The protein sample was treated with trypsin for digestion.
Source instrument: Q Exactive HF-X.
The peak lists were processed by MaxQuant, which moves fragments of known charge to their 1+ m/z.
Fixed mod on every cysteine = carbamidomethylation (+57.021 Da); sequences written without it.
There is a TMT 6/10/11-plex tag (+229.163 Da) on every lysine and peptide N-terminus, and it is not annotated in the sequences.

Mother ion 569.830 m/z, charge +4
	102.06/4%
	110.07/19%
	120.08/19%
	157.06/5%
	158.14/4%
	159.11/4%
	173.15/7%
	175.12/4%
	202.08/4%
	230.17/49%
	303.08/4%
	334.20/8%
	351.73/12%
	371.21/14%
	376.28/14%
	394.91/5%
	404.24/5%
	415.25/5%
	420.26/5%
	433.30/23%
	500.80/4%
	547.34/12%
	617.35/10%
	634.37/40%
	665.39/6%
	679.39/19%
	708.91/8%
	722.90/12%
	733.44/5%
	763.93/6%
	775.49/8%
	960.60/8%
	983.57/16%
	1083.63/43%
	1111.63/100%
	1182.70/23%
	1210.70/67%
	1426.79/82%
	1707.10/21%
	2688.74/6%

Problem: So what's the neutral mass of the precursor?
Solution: The m/z less the proton mass (1.00728), all multiplied by 4, is 2275.291 Da.

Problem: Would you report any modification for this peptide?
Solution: No modification to report.

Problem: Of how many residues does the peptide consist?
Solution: The peptide has 15 residues.

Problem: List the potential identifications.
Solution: KDHSGQVFSVVSNGK
Reliability: secure

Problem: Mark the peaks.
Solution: 110.07 = imm. H, 120.08 = imm. F, 202.08 = internal-SN, 230.17 = tag ion, 351.73 = b2^2+, 371.21 = b6^3+, 376.28 = y1, 404.24 = b7^3+, 420.26 = b3^2+, 433.30 = y2, 547.34 = y3, 617.35 = y4-17, 634.37 = y4, 679.39 = b8^2+, 722.90 = b9^2+, 733.44 = y5, 763.93 = b10-17^2+, 983.57 = b5, 1083.63 = a6, 1111.63 = b6, 1182.70 = a7, 1210.70 = b7, 1426.79 = b9-18

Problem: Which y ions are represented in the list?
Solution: y1, y2, y3, y4 and y5.